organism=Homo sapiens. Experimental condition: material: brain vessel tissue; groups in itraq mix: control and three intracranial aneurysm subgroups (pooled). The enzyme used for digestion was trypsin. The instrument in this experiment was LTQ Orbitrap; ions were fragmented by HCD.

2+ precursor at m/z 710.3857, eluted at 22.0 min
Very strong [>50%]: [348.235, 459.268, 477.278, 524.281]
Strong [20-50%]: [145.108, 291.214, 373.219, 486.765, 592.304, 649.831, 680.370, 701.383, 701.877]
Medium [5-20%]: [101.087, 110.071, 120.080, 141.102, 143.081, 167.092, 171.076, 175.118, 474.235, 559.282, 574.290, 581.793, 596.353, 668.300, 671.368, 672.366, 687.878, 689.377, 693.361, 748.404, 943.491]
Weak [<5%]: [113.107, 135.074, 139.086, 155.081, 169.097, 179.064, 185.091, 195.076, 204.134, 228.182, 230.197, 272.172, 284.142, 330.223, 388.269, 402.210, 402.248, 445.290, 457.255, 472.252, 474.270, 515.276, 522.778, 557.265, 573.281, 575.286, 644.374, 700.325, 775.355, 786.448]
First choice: [+144.1021]-LDE[+57.0215]LRDEGK[+144.1021]
Assignment confidence: 90%
Formula: C54[13C]6H102N16[15N]2O21
Monoisotopic mass: 1418.7609 Da
Explained intensity: 68%
Backbone bonds with an ion: 8 of 8
Protein: Albumin (ALB, P02768)
Order not shown by the fragments: none
Assigned peaks: 348.235 y2, 477.278 y3, 524.281 y7^2+, 459.268 y3-18, 701.877 prec-17^2+, 291.214 y1, 373.219 b2, 701.383 prec-18^2+, 592.304 y4, 145.108 intact tag, 559.282 b3, 943.491 b6, 672.366 b4, 581.793 y8^2+, 748.404 y5, 574.290 y4-18, 515.276 y7-18^2+, 644.374 a4, 472.252 b6^2+, 573.281 y8-17^2+, 230.197 a1, 330.223 y2-18